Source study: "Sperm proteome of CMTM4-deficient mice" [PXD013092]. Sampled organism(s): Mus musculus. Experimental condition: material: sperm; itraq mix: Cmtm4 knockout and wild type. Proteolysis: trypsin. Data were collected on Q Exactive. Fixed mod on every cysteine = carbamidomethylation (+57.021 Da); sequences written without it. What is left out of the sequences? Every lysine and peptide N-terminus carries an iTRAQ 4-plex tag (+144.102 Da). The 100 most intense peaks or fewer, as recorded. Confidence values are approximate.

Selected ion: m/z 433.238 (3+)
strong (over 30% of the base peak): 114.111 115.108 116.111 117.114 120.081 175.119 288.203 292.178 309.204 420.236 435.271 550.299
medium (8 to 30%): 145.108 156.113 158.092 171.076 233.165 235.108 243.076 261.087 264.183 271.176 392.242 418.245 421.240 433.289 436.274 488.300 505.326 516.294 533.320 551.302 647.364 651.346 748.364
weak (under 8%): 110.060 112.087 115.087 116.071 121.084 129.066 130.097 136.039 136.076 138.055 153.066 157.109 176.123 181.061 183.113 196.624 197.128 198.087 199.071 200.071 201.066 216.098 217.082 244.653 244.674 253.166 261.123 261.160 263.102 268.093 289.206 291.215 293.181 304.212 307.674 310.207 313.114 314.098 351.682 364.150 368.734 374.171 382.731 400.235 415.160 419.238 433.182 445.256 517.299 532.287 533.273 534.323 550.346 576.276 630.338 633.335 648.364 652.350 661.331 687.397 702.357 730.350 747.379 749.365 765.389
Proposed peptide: FQLNTDFLR
Posterior probability: 99%
Elemental formula: C57[13C]3H92N15[15N]O16
Monoisotopic mass: 1296.6948 Da
Explained intensity: 80%
Bonds covered: 8 of 8
Observed mass: 1296.692 Da
Peak annotations: y3 (435.27), y1 (175.12), b2 (420.24), y2 (288.20), reporter ion (116.11), reporter ion (117.11), b1 (292.18), F immonium (120.08), reporter ion (115.11), reporter ion (114.11), y4 (550.30), b3 (533.32), cleaved tag (145.11), y2-17 (271.18), y5 (651.35), y3 13C (436.27), int. FL-28 (233.17), y1-17 (158.09), a2 (392.24), a1 (264.18), b2 13C (421.24), int. DF-28 (235.11), a3 (505.33), b4 (647.36), b3-17 (516.29), y6-17 (748.36), y4 13C (551.30), y3-17 (418.25), int. TD (217.08), int. DF (263.10), y2 13C (289.21), y6-18 (747.38), y5 13C (652.35), y6 (765.39), int. FL (261.16), b1 13C (293.18), b3 13C (534.32), int. TDF (364.15), int. TD-18 (199.07), y1 13C (176.12), y4-17 (533.27), int. NT (216.10), y5-18 (633.34), F immonium 13C (121.08), y4-18 (532.29), int. NT-18 (198.09), b4 13C (648.36), R-17 immonium (112.09), y6-17 13C (749.37), b4-17 (630.34), y1-18 (157.11), b3-17 13C (517.30)